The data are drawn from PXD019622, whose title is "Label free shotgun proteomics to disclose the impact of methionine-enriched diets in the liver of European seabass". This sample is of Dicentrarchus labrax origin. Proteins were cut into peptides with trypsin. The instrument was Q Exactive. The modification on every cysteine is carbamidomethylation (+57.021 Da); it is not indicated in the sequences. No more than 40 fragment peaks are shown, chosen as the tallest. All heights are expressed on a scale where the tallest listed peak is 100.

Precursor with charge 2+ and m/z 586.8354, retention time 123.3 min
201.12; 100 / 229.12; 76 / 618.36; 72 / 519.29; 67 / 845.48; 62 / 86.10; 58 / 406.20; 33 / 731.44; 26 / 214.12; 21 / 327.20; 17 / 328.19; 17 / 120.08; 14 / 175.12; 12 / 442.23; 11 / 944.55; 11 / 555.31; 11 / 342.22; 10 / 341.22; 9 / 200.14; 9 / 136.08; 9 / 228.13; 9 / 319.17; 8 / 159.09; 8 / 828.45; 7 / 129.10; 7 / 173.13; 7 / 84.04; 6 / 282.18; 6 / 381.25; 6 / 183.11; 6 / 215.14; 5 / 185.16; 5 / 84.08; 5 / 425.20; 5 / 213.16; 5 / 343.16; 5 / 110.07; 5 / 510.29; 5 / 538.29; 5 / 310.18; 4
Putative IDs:
1. DLVNLVLSSGR	99%
Modifications: none; Molecular formula: C50H89N15O17; Monoisotopic mass: 1171.6561 Da; Error: +0.1 ppm; Neutral mass: 1171.656 Da
Annotation: imm(L/I) 86.10, y1 175.12, int. LV-CO 185.16, int. NL-CO 200.14, a2 201.12, int. LV 213.16, int. VN 214.12, int. NL 228.13, b2 229.12, b3-H2O 310.18, y3 319.17, int. LVN 327.20, b3 328.19, y4 406.20, b4-NH3 425.20, b4 442.23, y5 519.29, b5-NH3 538.29, b5 555.31, y6 618.36, y7 731.44, y8-NH3 828.45, y8 845.48, y9 944.55